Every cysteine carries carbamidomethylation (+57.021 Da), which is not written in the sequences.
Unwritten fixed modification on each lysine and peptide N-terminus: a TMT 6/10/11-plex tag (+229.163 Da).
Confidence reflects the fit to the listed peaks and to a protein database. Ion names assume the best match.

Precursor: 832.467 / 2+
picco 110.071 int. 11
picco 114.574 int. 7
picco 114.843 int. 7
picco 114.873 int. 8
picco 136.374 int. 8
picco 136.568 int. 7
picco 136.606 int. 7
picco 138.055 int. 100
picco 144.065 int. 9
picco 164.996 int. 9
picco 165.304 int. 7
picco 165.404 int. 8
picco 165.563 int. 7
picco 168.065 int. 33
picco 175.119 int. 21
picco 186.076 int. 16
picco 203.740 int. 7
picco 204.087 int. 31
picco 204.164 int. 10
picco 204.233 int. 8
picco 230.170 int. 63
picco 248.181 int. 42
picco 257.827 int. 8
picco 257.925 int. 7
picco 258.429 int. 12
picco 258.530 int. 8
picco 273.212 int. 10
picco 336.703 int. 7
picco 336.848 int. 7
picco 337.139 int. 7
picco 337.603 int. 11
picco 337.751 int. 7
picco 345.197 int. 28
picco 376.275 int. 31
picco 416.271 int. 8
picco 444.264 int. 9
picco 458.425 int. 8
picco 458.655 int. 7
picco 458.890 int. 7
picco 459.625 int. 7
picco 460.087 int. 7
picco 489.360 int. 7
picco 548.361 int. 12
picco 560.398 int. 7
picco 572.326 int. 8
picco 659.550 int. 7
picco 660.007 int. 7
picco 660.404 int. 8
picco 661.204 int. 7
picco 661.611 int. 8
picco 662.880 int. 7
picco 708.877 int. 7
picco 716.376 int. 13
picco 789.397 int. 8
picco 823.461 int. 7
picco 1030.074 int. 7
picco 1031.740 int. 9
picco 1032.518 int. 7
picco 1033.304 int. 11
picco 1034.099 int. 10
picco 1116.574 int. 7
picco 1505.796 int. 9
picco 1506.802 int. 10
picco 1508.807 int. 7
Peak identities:
mz,ion
376.275,y1
489.360,y2
560.398,y3
345.197,b1
444.264,b2
572.326,b3
716.376,b5
416.271,a2
823.461,parent-H2O²⁺
230.170,whole tag
Rank 1: DVQGSTEASAIK
Confidence in the match: 0.90
Close rivals: none
Mods: only the fixed ones; Formula: C65[13C]8H124N16[15N]2O25; Intensity explained: 22%; Backbone bonds with an ion: 7 of 11; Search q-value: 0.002; Protein: Protein disulfide-isomerase A4 (Pdia4, P08003); Protein positions: 368-379; Neutral mass: 1662.919 Da; Residues whose order the peaks leave open: G4-S5, T6-S9

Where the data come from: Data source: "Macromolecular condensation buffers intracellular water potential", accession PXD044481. The sample was prepared from Mus musculus. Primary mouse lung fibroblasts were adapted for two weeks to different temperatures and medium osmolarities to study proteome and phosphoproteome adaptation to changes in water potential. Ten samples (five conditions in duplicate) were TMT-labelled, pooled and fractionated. The sample: material: primary lung fibroblasts; tmt channels: control, hypoosmotic, hyperosmotic, low temperature, high temperature (duplicates) mixed in one run. Proteolytic enzyme: trypsin. Instrument and fragmentation method: Q Exactive, HCD.